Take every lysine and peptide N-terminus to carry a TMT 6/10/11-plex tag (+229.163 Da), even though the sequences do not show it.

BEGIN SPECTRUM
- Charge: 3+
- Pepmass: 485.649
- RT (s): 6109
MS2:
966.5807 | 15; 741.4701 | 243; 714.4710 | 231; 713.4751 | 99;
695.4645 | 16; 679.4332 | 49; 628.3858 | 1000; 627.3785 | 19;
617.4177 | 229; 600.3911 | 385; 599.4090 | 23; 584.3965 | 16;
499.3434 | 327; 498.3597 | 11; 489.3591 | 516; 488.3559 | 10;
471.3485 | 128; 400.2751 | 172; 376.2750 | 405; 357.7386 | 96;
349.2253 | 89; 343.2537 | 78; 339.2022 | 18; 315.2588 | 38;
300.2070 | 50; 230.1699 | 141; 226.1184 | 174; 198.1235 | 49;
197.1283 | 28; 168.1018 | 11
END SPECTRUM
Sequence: LGVELPQLK, probability 99%
Modifications: only the fixed ones
Molecular formula: C62[13C]8H121N13[15N]2O17
Monoisotopic mass: 1453.9274 Da
Intensity explained: 96%
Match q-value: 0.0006
Protein: GH15921p (cg16820, Q9VK11)
Residues: 175-183
Species: Drosophila melanogaster
Precursor neutral mass: 1453.925 Da
Order not fixed by the main ion series: none
Peak annotations: 198.1235 -> internal PQ-CO, 226.1184 -> internal PQ, 230.1699 -> tag ion, 315.2588 -> a1, 339.2022 -> internal LPQ, 343.2537 -> b1, 349.2253 -> y4-NH3^2, 357.7386 -> y4^2, 376.2750 -> y1, 400.2751 -> b2, 471.3485 -> a3, 489.3591 -> y2, 499.3434 -> b3, 599.4090 -> y3-H2O, 600.3911 -> y3-NH3, 617.4177 -> y3, 628.3858 -> b4, 713.4751 -> a5, 714.4710 -> y4, 741.4701 -> b5, 966.5807 -> b7

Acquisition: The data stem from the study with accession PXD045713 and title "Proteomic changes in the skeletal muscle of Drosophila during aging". The sample was taken from Drosophila melanogaster. Sample details: run type: fraction series; strain: w1118; material: thorax (skeletal muscle), male; mixed conditions: age 1 week and 8 weeks; fraction: 7. Enzyme: trypsin. Spectra were acquired by HCD fragmentation; the instrument was Orbitrap Fusion.